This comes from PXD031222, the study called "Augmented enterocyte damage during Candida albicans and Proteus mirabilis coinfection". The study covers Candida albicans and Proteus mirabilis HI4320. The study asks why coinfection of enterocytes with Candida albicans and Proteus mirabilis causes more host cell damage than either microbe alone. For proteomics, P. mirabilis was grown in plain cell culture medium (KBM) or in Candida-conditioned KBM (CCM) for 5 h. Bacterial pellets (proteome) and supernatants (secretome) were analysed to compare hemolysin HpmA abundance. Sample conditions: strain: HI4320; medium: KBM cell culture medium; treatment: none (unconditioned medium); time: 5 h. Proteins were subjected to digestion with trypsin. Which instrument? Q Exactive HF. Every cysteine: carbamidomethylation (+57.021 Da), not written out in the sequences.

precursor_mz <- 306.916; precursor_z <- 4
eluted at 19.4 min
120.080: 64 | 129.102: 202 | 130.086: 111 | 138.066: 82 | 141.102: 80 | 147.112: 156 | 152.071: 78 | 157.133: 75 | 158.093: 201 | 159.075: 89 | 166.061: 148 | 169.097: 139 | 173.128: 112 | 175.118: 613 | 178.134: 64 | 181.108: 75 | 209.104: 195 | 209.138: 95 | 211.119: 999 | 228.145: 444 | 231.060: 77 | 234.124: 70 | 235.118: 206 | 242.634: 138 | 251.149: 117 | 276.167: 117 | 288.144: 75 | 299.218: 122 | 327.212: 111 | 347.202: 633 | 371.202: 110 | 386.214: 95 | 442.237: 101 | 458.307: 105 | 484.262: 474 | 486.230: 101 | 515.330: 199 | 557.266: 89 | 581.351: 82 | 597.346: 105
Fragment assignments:
- y1-NH3, 158.093
- y1, 175.118
- int. HA-CO, 181.108
- int. HA, 209.104
- b2-NH3, 211.119
- b2, 228.145
- int. DD, 231.060
- y4-NH3^2, 234.124
- y4^2, 242.634
- int. LH, 251.149
- y2, 276.167
- a3, 299.218
- b3, 327.212
- y3, 347.202
- b7^2, 371.202
- b4, 442.237
- y4, 484.262
- int. RVDD, 486.230
- b5, 557.266
- y5, 597.346
Peptide candidates:
1. ARVDDALHATR: high
Modified residues: none
Molecular formula: C50H85N19O17
Matched intensity: 68%
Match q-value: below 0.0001
Source protein: Chaperonin GroEL (groEL, B4EXE2)
Location: 394-404
Taxon: Proteus mirabilis